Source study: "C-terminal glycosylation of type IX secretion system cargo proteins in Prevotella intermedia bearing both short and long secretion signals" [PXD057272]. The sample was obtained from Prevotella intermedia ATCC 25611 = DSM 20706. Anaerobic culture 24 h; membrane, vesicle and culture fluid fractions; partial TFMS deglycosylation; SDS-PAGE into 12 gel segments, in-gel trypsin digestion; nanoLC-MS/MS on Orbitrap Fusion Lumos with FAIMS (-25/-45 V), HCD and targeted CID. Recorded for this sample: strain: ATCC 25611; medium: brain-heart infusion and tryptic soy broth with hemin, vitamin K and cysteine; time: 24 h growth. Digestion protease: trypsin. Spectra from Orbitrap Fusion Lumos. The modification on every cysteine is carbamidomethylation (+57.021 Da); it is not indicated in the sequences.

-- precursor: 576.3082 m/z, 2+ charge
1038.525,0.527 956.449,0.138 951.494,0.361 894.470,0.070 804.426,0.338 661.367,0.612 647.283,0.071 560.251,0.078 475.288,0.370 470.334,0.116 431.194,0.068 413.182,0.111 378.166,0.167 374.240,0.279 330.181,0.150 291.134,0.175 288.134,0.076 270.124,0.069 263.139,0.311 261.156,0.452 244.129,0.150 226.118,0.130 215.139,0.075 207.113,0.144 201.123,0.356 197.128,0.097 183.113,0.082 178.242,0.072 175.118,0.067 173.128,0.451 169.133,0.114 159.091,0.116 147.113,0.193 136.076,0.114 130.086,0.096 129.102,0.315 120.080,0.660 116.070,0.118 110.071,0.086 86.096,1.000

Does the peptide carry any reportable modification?
Yes, it bears methylation on E4.

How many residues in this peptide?
Residue count: 9.

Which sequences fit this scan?
ISFE[Methyl]WTINK - fairly confident

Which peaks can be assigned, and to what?
y1: 147.113
y2: 261.156
y3: 374.240
y4: 475.288
y5: 661.367
y6: 804.426
y7: 951.494
y8: 1038.525
b2: 201.123
y1-18: 129.102
y1-17: 130.086
y2-17: 244.129
b2-18: 183.113
b3-18: 330.181
a2: 173.128
int. TI-18: 197.128
int. TI: 215.139
int. FE[Methyl]-28: 263.139
int. WT-18: 270.124
int. WT: 288.134
int. FE[Methyl]: 291.134
int. SFE[Methyl]: 378.166
int. E[Methyl]WT-18: 413.182
int. E[Methyl]WT: 431.194
imm(L/I): 86.096
imm(F): 120.080
imm(W): 159.091